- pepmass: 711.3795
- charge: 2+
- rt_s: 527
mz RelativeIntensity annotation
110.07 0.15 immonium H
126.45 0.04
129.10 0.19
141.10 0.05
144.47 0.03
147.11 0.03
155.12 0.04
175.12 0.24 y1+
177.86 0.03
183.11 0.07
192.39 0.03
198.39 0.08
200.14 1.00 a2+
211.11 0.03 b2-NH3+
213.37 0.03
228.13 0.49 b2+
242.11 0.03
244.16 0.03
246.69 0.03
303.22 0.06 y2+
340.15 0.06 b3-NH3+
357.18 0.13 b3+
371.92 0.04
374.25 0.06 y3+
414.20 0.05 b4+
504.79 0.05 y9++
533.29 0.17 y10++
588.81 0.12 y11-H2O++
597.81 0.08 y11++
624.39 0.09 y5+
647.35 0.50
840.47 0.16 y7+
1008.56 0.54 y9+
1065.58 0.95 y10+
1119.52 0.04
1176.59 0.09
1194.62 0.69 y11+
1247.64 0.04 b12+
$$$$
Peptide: NIEGPAESHLAKR (confident, 99%)
PTMs: none
Molecular formula: C60H100N20O20
Intensity explained: 79%
Backbone bonds with an ion: 8 of 12
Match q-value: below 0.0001
Source protein: Apopolysialoglycoprotein (SMACR_05449, A0A8S8ZNN6)
Protein's organism: Sordaria macrospora
Neutral mass: 1420.744 Da

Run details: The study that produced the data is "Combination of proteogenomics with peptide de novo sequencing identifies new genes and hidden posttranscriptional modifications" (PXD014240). The sample under study is from Sordaria macrospora. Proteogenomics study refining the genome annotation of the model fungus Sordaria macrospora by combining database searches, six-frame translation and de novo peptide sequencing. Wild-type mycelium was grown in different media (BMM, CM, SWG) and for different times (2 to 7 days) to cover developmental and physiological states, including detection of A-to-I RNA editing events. Sample details: strain: R19027 (wild type); genotype: wild type; genome: PRJNA391581; material: mycelium; time: 7 days; medium: BMM liquid medium; method: trypsin digestion, pH 8. Peptides were produced with trypsin as the protease.